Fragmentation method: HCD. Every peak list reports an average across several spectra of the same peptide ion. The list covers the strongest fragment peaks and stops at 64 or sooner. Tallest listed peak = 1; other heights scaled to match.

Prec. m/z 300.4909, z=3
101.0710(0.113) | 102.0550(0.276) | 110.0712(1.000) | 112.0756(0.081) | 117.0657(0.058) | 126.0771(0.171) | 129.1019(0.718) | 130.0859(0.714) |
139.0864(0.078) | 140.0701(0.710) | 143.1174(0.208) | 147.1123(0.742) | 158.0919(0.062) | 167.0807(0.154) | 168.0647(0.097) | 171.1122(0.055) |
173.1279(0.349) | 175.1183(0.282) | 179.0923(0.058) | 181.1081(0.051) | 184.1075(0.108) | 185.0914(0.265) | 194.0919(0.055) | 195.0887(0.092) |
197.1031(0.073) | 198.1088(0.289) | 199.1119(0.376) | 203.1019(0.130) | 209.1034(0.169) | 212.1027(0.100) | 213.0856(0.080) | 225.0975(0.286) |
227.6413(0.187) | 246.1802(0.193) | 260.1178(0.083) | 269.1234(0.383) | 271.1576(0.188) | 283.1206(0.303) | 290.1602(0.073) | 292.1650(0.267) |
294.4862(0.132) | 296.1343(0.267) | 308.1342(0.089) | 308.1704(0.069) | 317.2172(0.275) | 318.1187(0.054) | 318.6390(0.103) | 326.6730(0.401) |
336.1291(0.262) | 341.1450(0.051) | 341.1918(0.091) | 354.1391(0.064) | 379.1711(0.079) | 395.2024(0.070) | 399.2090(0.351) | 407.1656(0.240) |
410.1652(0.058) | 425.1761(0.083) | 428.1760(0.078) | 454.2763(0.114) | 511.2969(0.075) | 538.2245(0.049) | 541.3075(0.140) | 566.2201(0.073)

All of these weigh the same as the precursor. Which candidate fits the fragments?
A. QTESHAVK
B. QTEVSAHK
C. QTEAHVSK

Answer: A, QTESHAVK. Totals of matched b and y ions: 7 for A, 3 for B and 3 for C.

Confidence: almost certain, 99%
Ion assignments: 147.1123 -> y1+ +K, 246.1802 -> y2+ +V, 317.2172 -> y3+ +A, 454.2763 -> y4+ +H, 227.6413 -> y4++, 541.3075 -> y5+ +S, 271.1576 -> y5++, 181.1081 -> y5+++, 129.1019 -> y1-H2O+, 130.0859 -> y1-NH3+, 326.6730 -> y6-H2O++, 212.1027 -> b2-H2O+, 213.0856 -> b2-NH3+, 341.1450 -> b3-H2O+, 428.1760 -> b4-H2O+, 566.2201 -> b5-NH3+, 283.1206 -> b5-H2O++, 318.6390 -> b6-H2O++, 101.0710 -> a1+, 294.4862 -> precursor-H2O+++, 296.1343 -> internal SHA, 308.1704 -> internal HAV, 336.1291 -> internal ESH-H2O, 354.1391 -> internal ESH, 395.2024 -> internal SHAV, 425.1761 -> internal ESHA, 102.0550 -> E immonium, 110.0712 -> H immonium